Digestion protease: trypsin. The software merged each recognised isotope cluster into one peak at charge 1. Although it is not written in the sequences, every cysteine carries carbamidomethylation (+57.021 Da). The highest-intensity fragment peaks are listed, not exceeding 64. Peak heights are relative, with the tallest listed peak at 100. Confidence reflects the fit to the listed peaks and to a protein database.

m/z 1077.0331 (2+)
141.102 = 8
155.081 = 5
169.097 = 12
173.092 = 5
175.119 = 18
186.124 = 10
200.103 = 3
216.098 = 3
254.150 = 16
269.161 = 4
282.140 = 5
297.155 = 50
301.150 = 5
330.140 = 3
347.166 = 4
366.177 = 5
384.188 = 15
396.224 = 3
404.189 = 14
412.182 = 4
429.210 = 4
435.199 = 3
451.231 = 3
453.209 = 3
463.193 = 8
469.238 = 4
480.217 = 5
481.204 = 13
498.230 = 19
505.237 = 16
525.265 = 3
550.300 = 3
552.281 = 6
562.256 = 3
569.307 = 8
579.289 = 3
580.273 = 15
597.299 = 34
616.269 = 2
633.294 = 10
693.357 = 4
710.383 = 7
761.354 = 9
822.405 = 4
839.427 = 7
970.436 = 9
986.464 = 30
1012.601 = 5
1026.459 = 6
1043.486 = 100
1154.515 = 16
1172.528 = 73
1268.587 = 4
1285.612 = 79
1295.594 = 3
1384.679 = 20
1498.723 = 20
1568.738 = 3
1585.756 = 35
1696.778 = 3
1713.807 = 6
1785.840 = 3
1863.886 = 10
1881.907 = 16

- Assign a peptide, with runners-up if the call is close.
  * ATVPAQSNVIEGPQQQTGGDR [99%]

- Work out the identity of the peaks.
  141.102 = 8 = internal PA-CO
155.081 = 5 = b2-H2O
169.097 = 12 = internal PA
173.092 = 5 = b2
175.119 = 18 = y1
186.124 = 10 = n/a
200.103 = 3 = internal AQ
216.098 = 3 = internal QS
254.150 = 16 = b3-H2O
269.161 = 4 = n/a
282.140 = 5 = n/a
297.155 = 50 = internal PAQ
301.150 = 5 = internal SNV
330.140 = 3 = y3-NH3
347.166 = 4 = y3
366.177 = 5 = n/a
384.188 = 15 = internal PAQS
396.224 = 3 = internal VPAQ
404.189 = 14 = y4
412.182 = 4 = internal EGPQ
429.210 = 4 = internal QSNV
435.199 = 3 = n/a
451.231 = 3 = n/a
453.209 = 3 = n/a
463.193 = 8 = n/a
469.238 = 4 = n/a
480.217 = 5 = n/a
481.204 = 13 = n/a
498.230 = 19 = internal PAQSN
505.237 = 16 = y5
525.265 = 3 = n/a
550.300 = 3 = b6-H2O
552.281 = 6 = n/a
562.256 = 3 = n/a
569.307 = 8 = n/a
579.289 = 3 = n/a
580.273 = 15 = n/a
597.299 = 34 = internal PAQSNV
616.269 = 2 = y6-NH3
633.294 = 10 = y6
693.357 = 4 = n/a
710.383 = 7 = n/a
761.354 = 9 = y7
822.405 = 4 = n/a
839.427 = 7 = n/a
970.436 = 9 = n/a
986.464 = 30 = y9
1012.601 = 5 = n/a
1026.459 = 6 = y10-NH3
1043.486 = 100 = y10
1154.515 = 16 = y11-H2O
1172.528 = 73 = y11
1268.587 = 4 = y12-NH3
1285.612 = 79 = y12
1295.594 = 3 = n/a
1384.679 = 20 = y13
1498.723 = 20 = y14
1568.738 = 3 = y15-NH3
1585.756 = 35 = y15
1696.778 = 3 = y16-NH3
1713.807 = 6 = y16
1785.840 = 3 = n/a
1863.886 = 10 = n/a
1881.907 = 16 = y18